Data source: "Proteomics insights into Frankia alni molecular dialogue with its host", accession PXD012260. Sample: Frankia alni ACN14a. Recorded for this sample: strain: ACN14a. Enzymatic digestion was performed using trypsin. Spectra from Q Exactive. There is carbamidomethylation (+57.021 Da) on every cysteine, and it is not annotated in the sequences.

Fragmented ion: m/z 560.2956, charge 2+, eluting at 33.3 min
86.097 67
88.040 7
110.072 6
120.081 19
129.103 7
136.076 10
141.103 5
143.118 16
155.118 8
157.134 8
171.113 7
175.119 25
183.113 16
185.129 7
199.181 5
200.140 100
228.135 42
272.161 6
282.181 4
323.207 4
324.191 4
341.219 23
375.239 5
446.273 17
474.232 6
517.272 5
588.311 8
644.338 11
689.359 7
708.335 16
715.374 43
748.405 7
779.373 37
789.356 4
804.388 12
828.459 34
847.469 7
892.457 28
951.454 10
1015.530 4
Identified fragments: y1 (175.119) | y3 (375.239) | y4 (446.273) | y6 (708.335) | y7 (779.373) | y8 (892.457) | b2 (228.135) | b3 (341.219) | y6-CH4SO (644.338) | y7-CH4SO (715.374) | y8-CH4SO (828.459) | b3-H2O (323.207) | b3-NH3 (324.191) | a2 (200.140) | LA-CO internal (157.134) | LA internal (185.129) | ATV internal (272.161) | immonium L/I (86.097) | immonium D (88.040)
Peptide: NLLAM(ox)DATVR (firm, 99%)
PTMs: oxidation on M5
Precursor mass error: +1.1 ppm
Explained intensity: 74%
Bond coverage: 6 of 9
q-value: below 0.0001
Neutral mass: 1118.577 Da
Likely interfering peptide: AVFDTAGVADR (2+, m/z 561.28): b2 (171.113) | y5 (517.272) | y6 (588.311) | y7 (689.359) | y8 (804.388) | y9 (951.454)